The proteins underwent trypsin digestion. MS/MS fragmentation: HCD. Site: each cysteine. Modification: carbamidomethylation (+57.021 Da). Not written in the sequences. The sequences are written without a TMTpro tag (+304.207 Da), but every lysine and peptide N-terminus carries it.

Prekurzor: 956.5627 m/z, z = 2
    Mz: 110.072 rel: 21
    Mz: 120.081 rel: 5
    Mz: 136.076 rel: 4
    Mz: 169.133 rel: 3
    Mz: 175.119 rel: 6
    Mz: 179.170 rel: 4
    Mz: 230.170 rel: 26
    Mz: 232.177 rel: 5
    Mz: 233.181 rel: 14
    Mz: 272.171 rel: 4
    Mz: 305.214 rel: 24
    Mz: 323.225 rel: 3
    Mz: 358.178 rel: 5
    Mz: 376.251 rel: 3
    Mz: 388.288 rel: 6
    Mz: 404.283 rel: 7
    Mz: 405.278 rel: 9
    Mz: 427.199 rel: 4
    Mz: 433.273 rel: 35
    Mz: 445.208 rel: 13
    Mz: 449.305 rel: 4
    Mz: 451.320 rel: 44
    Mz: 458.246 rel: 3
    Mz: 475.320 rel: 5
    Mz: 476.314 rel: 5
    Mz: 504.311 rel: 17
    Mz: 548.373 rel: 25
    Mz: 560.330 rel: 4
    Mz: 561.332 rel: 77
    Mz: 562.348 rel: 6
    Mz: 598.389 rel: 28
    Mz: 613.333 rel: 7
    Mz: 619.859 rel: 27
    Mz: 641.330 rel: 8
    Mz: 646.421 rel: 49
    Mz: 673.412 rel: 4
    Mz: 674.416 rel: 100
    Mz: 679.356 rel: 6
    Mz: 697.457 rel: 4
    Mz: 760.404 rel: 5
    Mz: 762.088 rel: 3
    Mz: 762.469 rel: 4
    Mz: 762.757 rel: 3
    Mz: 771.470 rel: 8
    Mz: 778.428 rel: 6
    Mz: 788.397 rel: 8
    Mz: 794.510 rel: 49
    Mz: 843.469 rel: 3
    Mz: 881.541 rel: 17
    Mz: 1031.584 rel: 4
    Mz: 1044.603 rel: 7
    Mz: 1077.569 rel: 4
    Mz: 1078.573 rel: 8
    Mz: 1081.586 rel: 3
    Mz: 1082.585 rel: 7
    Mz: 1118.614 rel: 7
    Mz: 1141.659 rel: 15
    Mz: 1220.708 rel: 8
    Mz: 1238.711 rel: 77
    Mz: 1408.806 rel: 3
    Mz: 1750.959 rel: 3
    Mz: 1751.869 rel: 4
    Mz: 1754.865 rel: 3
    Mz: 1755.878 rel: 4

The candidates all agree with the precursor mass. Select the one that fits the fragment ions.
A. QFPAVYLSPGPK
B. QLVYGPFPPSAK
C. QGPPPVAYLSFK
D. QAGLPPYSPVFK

QAGLPPYSPVFK, candidate D.

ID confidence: 0.99
Assignments: 674.416 = b4; 561.332 = b3; 1238.711 = y8; 646.421 = a4; 794.510 = y4; 451.320 = y1; 433.273 = b1; 598.389 = y2; 619.859 = y8²⁺; 305.214 = whole tag; 881.541 = y5; 504.311 = b2; 1141.659 = y7; 445.208 = int PPYS; 405.278 = a1; 641.330 = int PPYSPV; 1220.708 = y8-H2O; 771.470 = b5; 1118.614 = b8; 1044.603 = y6; 358.178 = int PPY; 120.081 = immonium F; 476.314 = a2; 1031.584 = b7; 697.457 = y3; 136.076 = immonium Y; 1408.806 = y10